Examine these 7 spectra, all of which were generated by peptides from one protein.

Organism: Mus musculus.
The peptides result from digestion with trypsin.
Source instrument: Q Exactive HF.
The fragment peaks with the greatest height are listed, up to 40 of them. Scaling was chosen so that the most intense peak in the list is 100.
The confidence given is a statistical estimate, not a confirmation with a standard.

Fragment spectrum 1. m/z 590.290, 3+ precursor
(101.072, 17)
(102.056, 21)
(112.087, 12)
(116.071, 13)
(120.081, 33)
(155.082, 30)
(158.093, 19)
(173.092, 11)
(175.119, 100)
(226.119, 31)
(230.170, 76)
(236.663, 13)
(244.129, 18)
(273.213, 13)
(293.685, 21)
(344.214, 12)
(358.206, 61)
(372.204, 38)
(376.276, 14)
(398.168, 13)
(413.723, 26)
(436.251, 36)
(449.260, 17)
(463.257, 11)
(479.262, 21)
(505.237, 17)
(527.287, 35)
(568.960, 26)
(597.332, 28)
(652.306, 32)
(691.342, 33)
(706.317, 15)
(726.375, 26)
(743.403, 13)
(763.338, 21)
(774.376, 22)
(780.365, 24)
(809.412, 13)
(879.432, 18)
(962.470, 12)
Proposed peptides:
1) [+229.1629]-RNNEM[+15.9949]VQFNTDR (confidence 90%)
Matched peaks: 175.119 -> y1, 230.170 -> whole tag, 372.204 -> b4++, 120.081 -> immonium F, 652.306 -> y5, 597.332 -> b3-NH3, 568.960 -> p-CH4SO+++, 726.375 -> b4-NH3, 780.365 -> y6, 102.056 -> immonium E, 763.338 -> y6-NH3, 158.093 -> y1-NH3, 879.432 -> y7, 101.072 -> immonium Q, 505.237 -> y4, 743.403 -> b4, 962.470 -> y8-CH4SO, 112.087 -> immonium R-NH3

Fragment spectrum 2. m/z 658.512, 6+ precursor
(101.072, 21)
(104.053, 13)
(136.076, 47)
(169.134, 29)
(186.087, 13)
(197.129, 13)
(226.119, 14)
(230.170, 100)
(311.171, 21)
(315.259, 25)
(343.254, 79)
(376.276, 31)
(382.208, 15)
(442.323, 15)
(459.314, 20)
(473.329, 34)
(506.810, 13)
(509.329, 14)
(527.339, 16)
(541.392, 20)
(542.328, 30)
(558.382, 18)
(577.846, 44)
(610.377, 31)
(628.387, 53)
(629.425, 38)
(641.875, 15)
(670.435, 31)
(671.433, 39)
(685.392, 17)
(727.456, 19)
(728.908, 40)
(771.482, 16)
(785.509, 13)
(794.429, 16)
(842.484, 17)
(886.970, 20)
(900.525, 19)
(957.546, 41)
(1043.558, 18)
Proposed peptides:
1) [+229.1629]-IPSTVDSNYQQSSVNQPVNAMSSQAANARPTPK[+229.1629] (confidence 99%)
Matched peaks: 230.170 -> whole tag, 343.254 -> b1, 628.387 -> b4, 136.076 -> immonium Y, 577.846 -> y9++, 728.908 -> y12++, 671.433 -> y4, 473.329 -> y2, 376.276 -> y1, 610.377 -> b4-H2O, 542.328 -> y8++, 169.134 -> PV-CO internal, 315.259 -> a1, 311.171 -> PVN internal, 101.072 -> immonium Q, 886.970 -> y15++, 727.456 -> b5, 1043.558 -> b8, 685.392 -> y11++, 842.484 -> b6, 794.429 -> y13++, 527.339 -> b3, 382.208 -> PVNA internal, 641.875 -> y10++, 509.329 -> b3-H2O, 226.119 -> QP internal, 186.087 -> NA internal, 104.053 -> immonium M, 506.810 -> y7++, 197.129 -> PV internal

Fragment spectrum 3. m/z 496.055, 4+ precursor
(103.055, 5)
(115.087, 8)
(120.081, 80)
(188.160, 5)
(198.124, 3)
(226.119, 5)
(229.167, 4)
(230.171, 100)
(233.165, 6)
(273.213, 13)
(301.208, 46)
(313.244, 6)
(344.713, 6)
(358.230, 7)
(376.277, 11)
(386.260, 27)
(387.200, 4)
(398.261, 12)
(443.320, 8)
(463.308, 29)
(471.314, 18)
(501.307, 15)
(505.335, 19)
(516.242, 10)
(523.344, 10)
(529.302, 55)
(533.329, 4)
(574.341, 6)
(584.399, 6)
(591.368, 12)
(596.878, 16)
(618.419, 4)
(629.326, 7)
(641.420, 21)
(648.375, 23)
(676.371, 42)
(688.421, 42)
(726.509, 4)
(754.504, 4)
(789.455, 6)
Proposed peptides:
1) [+229.1629]-APMFIFK[+229.1629]PQSK[+229.1629] (confidence 99%)
Matched peaks: 230.171 -> whole tag, 120.081 -> immonium F, 529.302 -> b3, 301.208 -> b1, 688.421 -> y4, 676.371 -> b4, 463.308 -> y2, 648.375 -> a4, 505.335 -> FK[+229.1629] internal, 596.878 -> y6++, 501.307 -> a3, 273.213 -> a1, 591.368 -> y3, 398.261 -> b2, 376.277 -> y1, 523.344 -> y5++, 344.713 -> y4++, 789.455 -> b5, 574.341 -> y3-NH3, 226.119 -> PQ internal, 618.419 -> IFK[+229.1629] internal, 198.124 -> PQ-CO internal

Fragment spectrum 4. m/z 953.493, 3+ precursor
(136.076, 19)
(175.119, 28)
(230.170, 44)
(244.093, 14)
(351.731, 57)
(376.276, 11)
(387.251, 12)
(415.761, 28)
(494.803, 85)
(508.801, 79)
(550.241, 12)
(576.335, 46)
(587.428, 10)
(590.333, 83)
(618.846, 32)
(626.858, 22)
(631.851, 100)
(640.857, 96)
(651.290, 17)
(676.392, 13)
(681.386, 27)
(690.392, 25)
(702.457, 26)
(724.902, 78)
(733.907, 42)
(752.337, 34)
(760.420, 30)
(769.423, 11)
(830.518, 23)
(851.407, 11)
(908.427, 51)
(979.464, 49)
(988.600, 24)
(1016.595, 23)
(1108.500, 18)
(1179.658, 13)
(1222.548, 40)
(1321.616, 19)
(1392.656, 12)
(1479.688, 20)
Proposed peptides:
1) [+229.1629]-K[+229.1629]DAGWYTVSAVNEAGVTTC[+57.0215]NTR (confidence 99%)
Matched peaks: 631.851 -> b7-H2O++, 640.857 -> b7++, 590.333 -> b6++, 508.801 -> b5++, 724.902 -> b9-H2O++, 351.731 -> b2++, 908.427 -> y8, 979.464 -> y9, 230.170 -> whole tag, 733.907 -> b9++, 1222.548 -> y11, 752.337 -> y6, 760.420 -> b10-H2O++, 175.119 -> y1, 415.761 -> b4++, 681.386 -> b8-H2O++, 702.457 -> b2, 690.392 -> b8++, 988.600 -> a5, 1016.595 -> b5, 830.518 -> b4, 1479.688 -> y14, 1321.616 -> y12, 136.076 -> immonium Y, 1108.500 -> y10, 651.290 -> y5, 244.093 -> NE internal, 1179.658 -> b6, 387.251 -> b3++, 550.241 -> y4, 1392.656 -> y13, 769.423 -> b10++, 851.407 -> y7, 587.428 -> b1

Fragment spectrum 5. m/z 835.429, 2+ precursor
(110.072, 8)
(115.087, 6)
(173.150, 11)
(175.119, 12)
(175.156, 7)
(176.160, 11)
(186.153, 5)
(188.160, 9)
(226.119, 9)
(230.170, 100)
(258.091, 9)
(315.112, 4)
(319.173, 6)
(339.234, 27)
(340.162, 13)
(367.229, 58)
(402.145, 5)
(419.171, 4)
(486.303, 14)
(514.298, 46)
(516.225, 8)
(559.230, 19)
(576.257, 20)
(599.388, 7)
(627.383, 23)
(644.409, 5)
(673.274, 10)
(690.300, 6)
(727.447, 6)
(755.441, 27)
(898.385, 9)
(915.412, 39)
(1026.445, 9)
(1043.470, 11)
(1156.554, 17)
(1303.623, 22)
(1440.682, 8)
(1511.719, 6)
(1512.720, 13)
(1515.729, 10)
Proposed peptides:
1) [+229.1629]-HFIQPQNPC[+57.0215]GSR (confidence 99%)
Matched peaks: 230.170 -> whole tag, 367.229 -> b1, 514.298 -> b2, 915.412 -> y8, 755.441 -> b4, 339.234 -> a1, 627.383 -> b3, 1303.623 -> y11, 576.257 -> y5, 559.230 -> y5-NH3, 1156.554 -> y10, 486.303 -> a2, 340.162 -> PQN internal, 175.119 -> y1, 1043.470 -> y9, 673.274 -> y6-NH3, 258.091 -> PC[+57.0215] internal, 1026.445 -> y9-NH3, 226.119 -> QP internal, 898.385 -> y8-NH3, 110.072 -> immonium H, 599.388 -> a3, 690.300 -> y6, 319.173 -> y3, 727.447 -> a4, 402.145 -> PC[+57.0215]GS internal, 315.112 -> PC[+57.0215]G internal

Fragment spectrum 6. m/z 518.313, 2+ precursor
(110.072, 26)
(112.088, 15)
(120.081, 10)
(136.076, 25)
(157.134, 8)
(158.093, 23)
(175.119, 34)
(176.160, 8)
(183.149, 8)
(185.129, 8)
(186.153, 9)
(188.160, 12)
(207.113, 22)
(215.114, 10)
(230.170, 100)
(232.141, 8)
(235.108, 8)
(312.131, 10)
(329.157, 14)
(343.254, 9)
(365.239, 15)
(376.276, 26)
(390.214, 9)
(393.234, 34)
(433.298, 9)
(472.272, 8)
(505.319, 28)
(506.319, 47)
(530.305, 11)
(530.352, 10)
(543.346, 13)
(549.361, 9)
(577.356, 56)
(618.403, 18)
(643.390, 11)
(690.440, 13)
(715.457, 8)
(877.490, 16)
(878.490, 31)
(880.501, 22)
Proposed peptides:
1) [+229.1629]-YLALNGR (confidence 99%)
Matched peaks: 230.170 -> whole tag, 577.356 -> b3, 506.319 -> b2, 175.119 -> y1, 393.234 -> b1, 136.076 -> immonium Y, 158.093 -> y1-NH3, 112.088 -> immonium R-NH3, 365.239 -> a1, 329.157 -> y3-NH3, 690.440 -> b4, 643.390 -> y6, 530.305 -> y5, 215.114 -> y2-NH3, 549.361 -> a3, 232.141 -> y2, 185.129 -> LA internal, 157.134 -> LA-CO internal

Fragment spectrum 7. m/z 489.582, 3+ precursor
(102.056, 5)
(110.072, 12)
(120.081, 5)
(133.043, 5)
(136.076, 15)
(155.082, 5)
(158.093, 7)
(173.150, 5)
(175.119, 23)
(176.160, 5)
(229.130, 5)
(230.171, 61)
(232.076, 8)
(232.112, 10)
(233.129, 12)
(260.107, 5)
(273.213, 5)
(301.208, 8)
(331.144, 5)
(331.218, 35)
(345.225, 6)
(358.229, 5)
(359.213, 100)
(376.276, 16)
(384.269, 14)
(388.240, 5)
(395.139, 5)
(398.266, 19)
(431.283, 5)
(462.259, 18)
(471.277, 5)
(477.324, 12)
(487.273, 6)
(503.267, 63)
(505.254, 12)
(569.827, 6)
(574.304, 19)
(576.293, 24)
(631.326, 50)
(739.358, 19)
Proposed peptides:
1) [+229.1629]-ASDAGPYAC[+57.0215]VAR (confidence 99%)
Matched peaks: 503.267 -> b3, 230.171 -> whole tag, 631.326 -> b5, 576.293 -> y5, 175.119 -> y1, 739.358 -> y6, 574.304 -> b4, 136.076 -> immonium Y, 505.254 -> y4, 232.112 -> C[+57.0215]V-CO internal, 232.076 -> AC[+57.0215] internal, 301.208 -> b1, 158.093 -> y1-NH3, 345.225 -> y3, 273.213 -> a1, 133.043 -> immonium C(cam), 155.082 -> GP internal, 388.240 -> b2, 331.144 -> AC[+57.0215]V internal, 229.130 -> y2-NH3, 395.139 -> YAC[+57.0215] internal, 260.107 -> C[+57.0215]V internal

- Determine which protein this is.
  Myotilin (Myot, Q9JIF9).

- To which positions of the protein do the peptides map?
  HFIQPQNPCGSR (9-20), IPSTVDSNYQQSSVNQPVNAMSSQAANARPTPK (111-143), ASDAGPYACVAR (313-324), APMFIFKPQSK (346-356), RNNEMVQFNTDR (382-393), KDAGWYTVSAVNEAGVTTCNTR (414-435), YLALNGR (461-467).

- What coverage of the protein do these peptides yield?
  A total of 109 of 496 residues (22%).